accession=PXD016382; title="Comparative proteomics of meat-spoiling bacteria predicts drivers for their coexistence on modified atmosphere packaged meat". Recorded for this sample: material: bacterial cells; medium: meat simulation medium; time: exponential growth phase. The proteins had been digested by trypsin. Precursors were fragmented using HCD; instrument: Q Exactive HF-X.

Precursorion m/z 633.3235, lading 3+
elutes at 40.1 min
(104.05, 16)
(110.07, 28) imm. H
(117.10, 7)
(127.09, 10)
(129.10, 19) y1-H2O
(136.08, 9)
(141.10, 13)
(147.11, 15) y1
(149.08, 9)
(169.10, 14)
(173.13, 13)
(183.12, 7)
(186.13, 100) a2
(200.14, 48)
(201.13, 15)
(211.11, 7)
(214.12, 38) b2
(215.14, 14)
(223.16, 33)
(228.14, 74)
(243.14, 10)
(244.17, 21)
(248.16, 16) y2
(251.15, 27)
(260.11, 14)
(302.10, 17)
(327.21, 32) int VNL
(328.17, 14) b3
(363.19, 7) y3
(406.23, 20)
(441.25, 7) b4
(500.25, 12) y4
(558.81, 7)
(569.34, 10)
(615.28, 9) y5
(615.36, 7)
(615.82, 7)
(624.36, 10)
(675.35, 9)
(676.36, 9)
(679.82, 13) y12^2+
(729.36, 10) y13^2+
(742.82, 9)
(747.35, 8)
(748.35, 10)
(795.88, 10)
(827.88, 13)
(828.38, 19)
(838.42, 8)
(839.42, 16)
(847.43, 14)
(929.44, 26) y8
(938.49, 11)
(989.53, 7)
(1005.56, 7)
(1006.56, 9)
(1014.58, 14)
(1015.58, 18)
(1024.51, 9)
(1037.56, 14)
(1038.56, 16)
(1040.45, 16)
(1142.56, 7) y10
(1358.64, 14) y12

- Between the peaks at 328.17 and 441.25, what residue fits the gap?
  A gap of 113.08 fits leucine or isoleucine (L/I), residue mass 113.08.

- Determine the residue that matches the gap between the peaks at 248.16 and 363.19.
  Gap: 115.03 | Match: aspartate (D) | Residue mass: 115.03

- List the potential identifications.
  #1 NVNLVTDNVTNVDHDTK 99%